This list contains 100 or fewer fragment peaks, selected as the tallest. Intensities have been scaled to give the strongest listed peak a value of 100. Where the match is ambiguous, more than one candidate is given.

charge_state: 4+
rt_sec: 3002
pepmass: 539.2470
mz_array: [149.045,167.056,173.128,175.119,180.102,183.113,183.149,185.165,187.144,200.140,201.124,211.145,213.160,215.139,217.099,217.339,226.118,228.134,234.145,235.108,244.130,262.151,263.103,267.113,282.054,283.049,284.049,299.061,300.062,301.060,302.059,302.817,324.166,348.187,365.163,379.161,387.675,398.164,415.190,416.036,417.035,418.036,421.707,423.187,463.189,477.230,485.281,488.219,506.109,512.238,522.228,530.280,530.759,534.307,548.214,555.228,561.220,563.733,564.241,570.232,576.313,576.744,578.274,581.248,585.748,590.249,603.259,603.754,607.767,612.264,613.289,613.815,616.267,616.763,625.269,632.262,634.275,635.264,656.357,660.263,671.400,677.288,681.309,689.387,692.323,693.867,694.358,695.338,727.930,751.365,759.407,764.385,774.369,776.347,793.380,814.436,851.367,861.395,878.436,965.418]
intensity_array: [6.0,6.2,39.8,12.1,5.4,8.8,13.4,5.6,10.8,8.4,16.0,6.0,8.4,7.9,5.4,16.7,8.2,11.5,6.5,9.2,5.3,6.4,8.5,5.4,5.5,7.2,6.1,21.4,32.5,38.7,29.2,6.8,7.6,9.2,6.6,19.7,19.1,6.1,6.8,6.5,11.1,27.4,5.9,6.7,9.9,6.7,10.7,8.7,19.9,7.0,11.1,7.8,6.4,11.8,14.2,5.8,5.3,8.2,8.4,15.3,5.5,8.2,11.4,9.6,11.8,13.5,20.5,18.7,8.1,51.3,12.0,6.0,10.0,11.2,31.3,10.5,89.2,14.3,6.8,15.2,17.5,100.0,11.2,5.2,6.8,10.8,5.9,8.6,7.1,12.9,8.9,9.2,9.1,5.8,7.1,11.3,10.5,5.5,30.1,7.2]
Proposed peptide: FDKDGNPLPPLETNTENSK, carrying a calcium ion in place of two protons (+37.947 Da) at an undetermined site
Chance of being right: 90%
From protein: BC005685 protein (BC005685, Q99J11)
Position in protein: 384-402
Precursor neutral mass: 2152.959 Da
Annotated peaks: 234.145 (y2), 235.108 (a2), 263.103 (b2), 348.187 (y3), 379.161 (b7-NH3^2), 387.675 (b7^2), 415.190 (internal KDGN), 477.230 (y4), 488.219 (b4-H2O), 576.744 (y10-H2O^2), 578.274 (y5), 585.748 (y10^2), 625.269 (y11-H2O^2), 634.275 (y11^2), 660.263 (b6-NH3), 677.288 (b6), 681.309 (b12^2), 692.323 (y6), 776.347 (y7-NH3), 793.380 (y7)

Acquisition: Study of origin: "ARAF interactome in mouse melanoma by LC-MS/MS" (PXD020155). Material from Mus musculus was analysed. NP40 lysis; anti-ARAF immunoprecipitation with protein-A magnetic beads; on-bead trypsin/LysC digestion; C18 StageTip desalting; nanoLC on a 50 cm C18 column; Q Exactive HF-X, data-dependent top-20 HCD, label-free. Sample details: strain: NRAS-mutated mouse melanoma cells; material: cultured melanoma cells; medium: HAM F-12 with 10% fetal bovine serum; extract: anti-ARAF immunoprecipitation, on-bead tryptic digest. The peptides come from proteins digested with trypsin. Spectra were recorded on Q Exactive HF-X using HCD fragmentation.